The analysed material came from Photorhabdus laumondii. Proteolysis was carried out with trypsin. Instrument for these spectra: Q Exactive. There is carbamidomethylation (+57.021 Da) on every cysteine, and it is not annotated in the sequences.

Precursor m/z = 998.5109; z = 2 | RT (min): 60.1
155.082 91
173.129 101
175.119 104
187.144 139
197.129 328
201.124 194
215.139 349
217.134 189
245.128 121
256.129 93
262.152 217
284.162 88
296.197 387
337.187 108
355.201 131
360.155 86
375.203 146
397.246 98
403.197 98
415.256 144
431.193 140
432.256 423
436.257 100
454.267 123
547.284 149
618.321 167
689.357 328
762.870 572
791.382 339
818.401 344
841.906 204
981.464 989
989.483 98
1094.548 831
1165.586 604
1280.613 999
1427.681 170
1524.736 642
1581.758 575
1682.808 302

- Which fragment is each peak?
  175.119 = y1+; 262.152 = y2+; 432.256 = y4+; 547.284 = y5+; 618.321 = y6+; 689.357 = y7+; 818.401 = y8+; 981.464 = y9+; 1094.548 = y10+; 1165.586 = y11+; 1280.613 = y12+; 1427.681 = y13+; 1524.736 = y14+; 762.870 = y14++; 1581.758 = y15+; 791.382 = y15++; 1682.808 = y16+; 841.906 = y16++; 215.139 = b2+; 415.256 = b4+; 245.128 = y2-NH3+; 197.129 = b2-H2O+; 296.197 = b3-H2O+; 397.246 = b4-H2O+; 454.267 = b5-H2O+; 187.144 = a2+; 155.082 = int(GP); 173.129 = int(TV-CO); 201.124 = int(TV); 256.129 = int(TGP); 355.201 = int(VTGP); 360.155 = int(PFN(+0.98)); 403.197 = int(TGPF); 431.193 = int(PFN(+0.98)A)

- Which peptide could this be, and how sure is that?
  ITVTGPFN(+0.98)AIYEAADAVSR (confidence 99%)

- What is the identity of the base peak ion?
  m/z 1280.613, ion y12+, the last 12 residues (NAIYEAADAVSR), charge 1+.

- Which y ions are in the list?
  y1, y2, y4, y5, y6, y7, y8, y9, y10, y11, y12, y13, y14, y15 and y16.